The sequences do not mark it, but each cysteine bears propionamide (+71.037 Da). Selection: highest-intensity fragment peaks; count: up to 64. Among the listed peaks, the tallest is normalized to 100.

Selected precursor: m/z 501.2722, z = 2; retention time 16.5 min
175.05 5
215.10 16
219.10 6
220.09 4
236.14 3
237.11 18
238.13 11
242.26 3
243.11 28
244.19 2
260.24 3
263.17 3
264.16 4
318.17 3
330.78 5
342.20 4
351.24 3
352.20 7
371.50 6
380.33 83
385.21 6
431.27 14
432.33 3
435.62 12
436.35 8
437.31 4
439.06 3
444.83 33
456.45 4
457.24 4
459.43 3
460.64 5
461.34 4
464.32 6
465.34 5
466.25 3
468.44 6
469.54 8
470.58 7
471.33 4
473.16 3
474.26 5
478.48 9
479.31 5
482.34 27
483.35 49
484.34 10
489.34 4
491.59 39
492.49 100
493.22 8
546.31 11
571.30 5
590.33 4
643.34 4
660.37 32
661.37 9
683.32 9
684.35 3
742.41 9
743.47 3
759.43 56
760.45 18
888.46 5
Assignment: IEVNDQKR
Match confidence: 99%
Close rivals: none in contention
PTMs: none; Chemical formula: C41H72N14O15; Calculated monoisotopic mass: 1000.5302 Da; Error: -0.3 ppm; Explained intensity: 57%; From protein: Cysteine--tRNA ligase (cysS, Q18CD5); Order taken from the database: Q6-K7
Assigned peaks: 175.05: y1; 215.10: a2; 243.11: b2; 342.20: b3; 380.33: y6(2+); 431.27: y3; 432.33: y3+i; 444.83: y7(2+); 492.49: precursor-H2O(2+); 493.22: precursor-NH3(2+); 546.31: y4; 571.30: b5; 643.34: y5-NH3; 660.37: y5; 661.37: y5+i; 742.41: y6-NH3; 743.47: y6-NH3+i; 759.43: y6; 760.45: y6+i; 888.46: y7

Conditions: Source organism: Clostridioides difficile 630. The sample: strain: 630Δerm; material: cells; extract: cytosolic protein fraction; medium: brain heart infusion (BHI) complex medium; time: late exponential phase; internal standard: 15N-labelled cells grown on 15N-CDCM. Cleaved with trypsin. Acquisition: CID on LTQ Orbitrap Velos. Fragment m/z values are accurate only to about 0.5.